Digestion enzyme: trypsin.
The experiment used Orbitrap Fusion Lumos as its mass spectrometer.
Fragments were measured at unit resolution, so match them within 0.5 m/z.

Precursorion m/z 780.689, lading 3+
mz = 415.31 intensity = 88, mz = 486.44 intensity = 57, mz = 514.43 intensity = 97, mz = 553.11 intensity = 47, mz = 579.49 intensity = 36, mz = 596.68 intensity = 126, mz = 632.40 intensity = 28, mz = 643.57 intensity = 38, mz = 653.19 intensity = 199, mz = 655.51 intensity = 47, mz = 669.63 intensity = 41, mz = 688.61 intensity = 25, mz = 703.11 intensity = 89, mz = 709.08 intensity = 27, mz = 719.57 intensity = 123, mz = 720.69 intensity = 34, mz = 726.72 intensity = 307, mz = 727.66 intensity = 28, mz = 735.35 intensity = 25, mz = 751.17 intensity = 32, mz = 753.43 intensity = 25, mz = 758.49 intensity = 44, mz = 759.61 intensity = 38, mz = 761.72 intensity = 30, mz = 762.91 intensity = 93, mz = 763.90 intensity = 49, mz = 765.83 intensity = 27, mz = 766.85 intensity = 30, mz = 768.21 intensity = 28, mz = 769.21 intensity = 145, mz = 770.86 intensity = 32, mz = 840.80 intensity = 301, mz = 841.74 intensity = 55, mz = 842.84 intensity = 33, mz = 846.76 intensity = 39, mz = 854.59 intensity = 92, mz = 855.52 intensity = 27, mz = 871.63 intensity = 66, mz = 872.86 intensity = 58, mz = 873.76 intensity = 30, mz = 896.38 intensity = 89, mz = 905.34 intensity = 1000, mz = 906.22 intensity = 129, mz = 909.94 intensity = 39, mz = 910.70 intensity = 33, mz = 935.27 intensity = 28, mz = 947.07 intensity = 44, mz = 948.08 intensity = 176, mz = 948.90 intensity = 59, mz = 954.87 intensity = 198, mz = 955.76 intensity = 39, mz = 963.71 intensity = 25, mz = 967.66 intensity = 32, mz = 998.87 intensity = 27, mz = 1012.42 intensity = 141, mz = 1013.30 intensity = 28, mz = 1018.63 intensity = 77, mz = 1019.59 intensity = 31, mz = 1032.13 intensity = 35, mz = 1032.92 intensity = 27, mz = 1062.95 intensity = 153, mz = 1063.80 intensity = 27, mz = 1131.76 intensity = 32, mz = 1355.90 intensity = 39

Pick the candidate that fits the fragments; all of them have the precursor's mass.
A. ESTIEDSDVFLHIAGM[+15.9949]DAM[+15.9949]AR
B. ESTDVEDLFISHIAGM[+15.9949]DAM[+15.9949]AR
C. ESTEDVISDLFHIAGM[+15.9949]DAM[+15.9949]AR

The peptide is ESTDVEDLFISHIAGM[+15.9949]DAM[+15.9949]AR (B).

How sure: near certain
Labelled peaks: b4-H2O (415.31); y11^2 (596.68); y12^2 (653.19); y13^2 (726.72); y15^2 (840.80); y8 (854.59); y8 13C (855.52); y16-NH3^2 or y16-H2O^2 (896.38); y16^2 (905.34); y17^2 (954.87); y18^2 (1012.42); y19^2 (1062.95)